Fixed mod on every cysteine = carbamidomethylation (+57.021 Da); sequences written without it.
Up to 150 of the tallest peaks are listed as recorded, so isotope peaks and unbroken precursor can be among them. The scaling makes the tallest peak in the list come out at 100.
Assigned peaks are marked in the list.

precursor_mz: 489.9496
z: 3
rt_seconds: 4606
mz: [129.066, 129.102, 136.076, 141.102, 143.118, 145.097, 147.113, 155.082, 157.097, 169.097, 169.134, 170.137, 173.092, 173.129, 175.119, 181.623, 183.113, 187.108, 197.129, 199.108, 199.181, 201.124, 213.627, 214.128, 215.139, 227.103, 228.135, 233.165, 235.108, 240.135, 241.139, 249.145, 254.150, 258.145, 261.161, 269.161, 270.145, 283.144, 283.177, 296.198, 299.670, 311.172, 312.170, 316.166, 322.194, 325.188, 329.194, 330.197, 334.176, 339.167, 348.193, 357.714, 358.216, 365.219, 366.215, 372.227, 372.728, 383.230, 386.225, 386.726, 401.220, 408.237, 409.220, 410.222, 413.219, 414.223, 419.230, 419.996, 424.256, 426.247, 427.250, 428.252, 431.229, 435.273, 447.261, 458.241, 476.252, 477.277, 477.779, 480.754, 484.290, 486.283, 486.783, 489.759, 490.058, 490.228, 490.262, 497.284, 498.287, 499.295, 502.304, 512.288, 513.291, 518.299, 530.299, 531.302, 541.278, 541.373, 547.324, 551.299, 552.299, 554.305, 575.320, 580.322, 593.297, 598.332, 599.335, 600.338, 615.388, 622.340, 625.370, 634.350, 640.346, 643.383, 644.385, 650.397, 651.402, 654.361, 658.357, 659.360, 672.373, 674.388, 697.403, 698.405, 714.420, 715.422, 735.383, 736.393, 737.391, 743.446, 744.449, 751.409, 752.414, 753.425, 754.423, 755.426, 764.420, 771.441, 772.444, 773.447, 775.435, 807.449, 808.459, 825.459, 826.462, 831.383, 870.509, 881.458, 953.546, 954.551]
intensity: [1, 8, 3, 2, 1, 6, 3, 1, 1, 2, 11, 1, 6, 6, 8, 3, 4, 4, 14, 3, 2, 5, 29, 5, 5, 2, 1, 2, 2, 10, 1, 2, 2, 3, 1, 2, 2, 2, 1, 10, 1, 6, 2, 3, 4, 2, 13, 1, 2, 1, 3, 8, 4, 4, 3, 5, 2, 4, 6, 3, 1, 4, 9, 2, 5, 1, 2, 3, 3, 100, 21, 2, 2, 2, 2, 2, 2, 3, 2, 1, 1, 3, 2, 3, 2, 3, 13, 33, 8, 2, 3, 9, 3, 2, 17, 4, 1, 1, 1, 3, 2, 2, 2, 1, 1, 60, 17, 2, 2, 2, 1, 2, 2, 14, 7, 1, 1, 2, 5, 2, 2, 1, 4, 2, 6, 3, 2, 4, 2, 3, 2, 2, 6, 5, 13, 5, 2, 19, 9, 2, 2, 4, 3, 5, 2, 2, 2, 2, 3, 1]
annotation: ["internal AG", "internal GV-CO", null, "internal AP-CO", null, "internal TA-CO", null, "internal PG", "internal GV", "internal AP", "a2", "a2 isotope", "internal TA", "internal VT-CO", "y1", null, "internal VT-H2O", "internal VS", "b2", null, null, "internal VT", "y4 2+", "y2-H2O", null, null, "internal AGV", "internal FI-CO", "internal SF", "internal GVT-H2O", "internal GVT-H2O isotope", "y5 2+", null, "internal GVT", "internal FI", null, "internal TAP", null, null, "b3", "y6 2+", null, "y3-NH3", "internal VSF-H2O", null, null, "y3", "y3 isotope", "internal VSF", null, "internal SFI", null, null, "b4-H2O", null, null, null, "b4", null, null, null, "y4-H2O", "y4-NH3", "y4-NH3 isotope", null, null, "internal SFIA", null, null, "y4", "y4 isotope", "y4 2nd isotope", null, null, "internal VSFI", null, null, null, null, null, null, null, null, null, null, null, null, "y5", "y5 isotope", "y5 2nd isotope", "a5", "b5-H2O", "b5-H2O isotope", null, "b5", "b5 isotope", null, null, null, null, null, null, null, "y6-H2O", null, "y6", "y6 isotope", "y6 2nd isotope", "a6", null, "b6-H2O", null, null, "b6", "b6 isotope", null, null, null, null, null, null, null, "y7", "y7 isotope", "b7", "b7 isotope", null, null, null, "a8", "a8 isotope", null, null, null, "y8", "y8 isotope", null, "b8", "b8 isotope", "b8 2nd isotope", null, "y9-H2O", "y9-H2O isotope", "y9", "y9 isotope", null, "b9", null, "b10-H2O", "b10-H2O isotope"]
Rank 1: PVVSFIAGVTAPPGR
ID confidence: 99%
Modifications: none
Calculated monoisotopic mass: 1466.8245 Da
Mass error: +1.6 ppm
Protein's organism: Cricetulus griseus
Order taken from the database: P1-V2, P13-G14

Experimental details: The sample analysed here came from Cricetulus griseus. A non-antibody-producing CHO-K1GS cell line was grown in shake flasks to compare the proteome of exponential and stationary growth phases. Cells were harvested at 96 h (exponential, n = 4 flasks) and at 168 h (stationary, n = 4 flasks) after seeding. The sample: strain: CHO-K1GS (non-antibody producing); material: cell pellet; medium: CD FortiCHO with 4 mM L-glutamine; treatment: cycloheximide before harvest; dose: 100 µg/ml for 5 min; time: 96 h (exponential phase). The peptides come from proteins digested with trypsin. Which instrument and fragmentation? Orbitrap Eclipse and HCD.